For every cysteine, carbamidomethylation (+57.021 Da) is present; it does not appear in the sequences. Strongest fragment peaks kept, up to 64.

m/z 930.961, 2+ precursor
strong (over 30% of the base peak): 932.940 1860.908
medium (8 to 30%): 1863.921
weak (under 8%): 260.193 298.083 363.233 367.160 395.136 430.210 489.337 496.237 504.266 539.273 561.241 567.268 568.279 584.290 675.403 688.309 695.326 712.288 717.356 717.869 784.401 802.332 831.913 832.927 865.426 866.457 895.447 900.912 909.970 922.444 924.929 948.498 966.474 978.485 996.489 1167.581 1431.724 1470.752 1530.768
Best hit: AQMVHQSLTPYTEDLK
Reliability: strong, 90%
Modified residues: none; Molecular formula: C81H129N21O27S; Backbone bonds with an ion: 8 of 15; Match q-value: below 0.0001; Measured neutral mass: 1859.907 Da; Order not fixed by the main ion series: A1-M3, S7-L8, P10-T12, E13-D14, L15-K16
Fragment ions: 260.193 is y2, 504.266 is y4, 865.426 is y7, 966.474 is y8, 1530.768 is y13, 430.210 is b4, 567.268 is b5, 695.326 is b6, 895.447 is b8, 996.489 is b9, 978.485 is b9-H2O, 539.273 is a5, 922.444 is precursor-NH3^2, 1860.908 is precursor

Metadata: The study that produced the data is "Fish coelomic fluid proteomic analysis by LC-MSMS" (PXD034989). Digestion of the proteins employed trypsin. Measurements were performed with timsTOF Pro as the instrument.